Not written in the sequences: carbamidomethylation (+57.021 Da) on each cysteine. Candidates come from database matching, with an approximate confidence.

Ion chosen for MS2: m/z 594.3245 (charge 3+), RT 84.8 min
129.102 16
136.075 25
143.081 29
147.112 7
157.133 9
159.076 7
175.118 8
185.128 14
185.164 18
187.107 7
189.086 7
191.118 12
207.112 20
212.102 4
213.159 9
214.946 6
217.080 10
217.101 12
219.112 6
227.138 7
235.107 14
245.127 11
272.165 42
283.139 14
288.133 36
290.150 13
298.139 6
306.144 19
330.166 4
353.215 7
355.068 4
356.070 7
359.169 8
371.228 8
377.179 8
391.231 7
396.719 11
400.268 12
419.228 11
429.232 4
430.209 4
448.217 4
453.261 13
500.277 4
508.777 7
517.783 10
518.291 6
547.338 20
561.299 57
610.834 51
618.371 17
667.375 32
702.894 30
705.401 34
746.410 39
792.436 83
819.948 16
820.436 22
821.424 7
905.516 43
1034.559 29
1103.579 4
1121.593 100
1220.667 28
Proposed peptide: AAFSALVSELSSAFKPR
Estimated confidence: 0.99
Monoisotopic mass: 1779.9519 Da; Precursor error: -0.1 ppm; Matched intensity: 81%; Bond coverage: 14 of 16; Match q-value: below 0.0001; Species: Nasonia vitripennis; Precursor neutral mass: 1779.952 Da; Order not shown by the fragments: K15-P16
Assigned peaks: {"1121.593": "y10", "792.436": "y7", "561.299": "b6", "610.834": "y11^2", "905.516": "y8", "746.410": "y14^2", "288.133": "int AFS-H2O", "705.401": "y6", "667.375": "y12^2", "702.894": "y13^2", "143.081": "b2", "1034.559": "y9", "1220.667": "y11", "547.338": "y4", "207.112": "int FS-CO", "306.144": "int AFS", "185.164": "int LV-CO", "618.371": "y5", "819.948": "y15^2", "235.107": "int FS", "185.128": "int AL", "290.150": "b3", "453.261": "y8^2", "400.268": "y3", "191.118": "int AF-CO", "419.228": "int FSAL", "396.719": "y7^2", "517.783": "y9^2", "217.080": "int SE", "213.159": "int LV", "157.133": "int AL-CO", "371.228": "int SALV", "359.169": "b4-H2O", "175.118": "y1", "377.179": "b4", "159.076": "int SA", "189.086": "int SE-CO", "508.777": "y9-H2O^2", "187.107": "int VS", "219.112": "int AF", "448.217": "b5", "429.232": "int LVSE", "430.209": "b5-H2O", "330.166": "int SEL", "1103.579": "y10-H2O"}

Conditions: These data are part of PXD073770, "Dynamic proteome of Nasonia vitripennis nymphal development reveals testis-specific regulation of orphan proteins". Organism(s): Nasonia vitripennis. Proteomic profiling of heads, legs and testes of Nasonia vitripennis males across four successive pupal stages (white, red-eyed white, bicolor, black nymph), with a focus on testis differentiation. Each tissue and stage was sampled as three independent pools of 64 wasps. Digestion of the proteins employed trypsin. Run on Q Exactive HF.